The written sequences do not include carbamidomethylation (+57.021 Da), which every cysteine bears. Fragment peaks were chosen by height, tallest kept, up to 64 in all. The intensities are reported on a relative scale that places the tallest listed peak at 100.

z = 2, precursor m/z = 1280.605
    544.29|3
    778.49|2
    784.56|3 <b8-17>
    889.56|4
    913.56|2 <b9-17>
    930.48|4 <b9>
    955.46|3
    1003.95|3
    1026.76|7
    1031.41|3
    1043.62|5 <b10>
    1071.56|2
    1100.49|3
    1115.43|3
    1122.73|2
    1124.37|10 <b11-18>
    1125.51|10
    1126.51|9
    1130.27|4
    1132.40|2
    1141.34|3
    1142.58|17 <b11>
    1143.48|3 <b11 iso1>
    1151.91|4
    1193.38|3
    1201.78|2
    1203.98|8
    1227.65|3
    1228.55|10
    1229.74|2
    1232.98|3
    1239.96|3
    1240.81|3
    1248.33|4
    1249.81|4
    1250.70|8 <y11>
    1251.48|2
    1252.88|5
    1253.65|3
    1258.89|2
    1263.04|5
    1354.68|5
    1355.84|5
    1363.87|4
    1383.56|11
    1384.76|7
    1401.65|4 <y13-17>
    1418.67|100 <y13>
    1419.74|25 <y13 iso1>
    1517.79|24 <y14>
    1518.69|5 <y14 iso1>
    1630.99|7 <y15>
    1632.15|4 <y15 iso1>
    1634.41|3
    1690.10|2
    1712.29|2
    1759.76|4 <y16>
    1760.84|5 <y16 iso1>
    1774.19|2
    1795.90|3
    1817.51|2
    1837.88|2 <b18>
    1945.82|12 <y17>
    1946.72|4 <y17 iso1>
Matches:
1) ANSDGAVWEIVPAGNENIDM[+15.9949]TNVK [fairly high]
Share of listed intensity explained: 59%
Bonds covered: 7 of 23
Source protein: MACPF domain-containing protein (KP509_30G052000, A0A8T2R471)
Residues: 488-511
Neutral mass: 2559.195 Da

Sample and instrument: In terms of species, the sample is from Ceratopteris richardii. Digest: trypsin. Mass spectrometer: Orbitrap Fusion. Low-resolution MS/MS; allow 0.5 m/z on fragment masses.